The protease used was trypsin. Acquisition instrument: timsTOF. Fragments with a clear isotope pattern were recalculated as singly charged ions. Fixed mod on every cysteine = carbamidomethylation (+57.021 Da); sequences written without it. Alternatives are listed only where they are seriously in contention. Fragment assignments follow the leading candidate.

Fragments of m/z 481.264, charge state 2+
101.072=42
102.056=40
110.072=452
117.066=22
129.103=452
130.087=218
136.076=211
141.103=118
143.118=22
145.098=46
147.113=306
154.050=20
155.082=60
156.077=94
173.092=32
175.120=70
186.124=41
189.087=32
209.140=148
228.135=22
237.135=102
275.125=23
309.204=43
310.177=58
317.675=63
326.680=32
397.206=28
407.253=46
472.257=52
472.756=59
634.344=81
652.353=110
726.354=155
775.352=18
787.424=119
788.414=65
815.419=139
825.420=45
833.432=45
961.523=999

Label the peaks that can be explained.
147.113 (y1), 310.177 (y2), 397.206 (y3), 407.253 (b3), 652.353 (b6), 326.680 (b6++), 815.419 (b7), 129.103 (y1-H2O), 130.087 (y1-NH3), 634.344 (b6-H2O), 317.675 (b6-H2O++), 787.424 (a7), 472.257 (parent-H2O++), 472.756 (parent-NH3++), 961.523 (parent), 189.087 (internal-TS), 110.072 (immonium H), 136.076 (immonium Y)

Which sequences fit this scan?
RLHGTSYK 0.99

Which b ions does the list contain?
b3, b6 and b7.

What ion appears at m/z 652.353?
The signal at m/z 652.353 is annotated b6: the first 6 residues (RLHGTS), charge 1+.

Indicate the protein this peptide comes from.
Carboxypeptidase A2 (Cpa2, Q504N0), residues 340 to 347.

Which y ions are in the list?
y1, y2 and y3.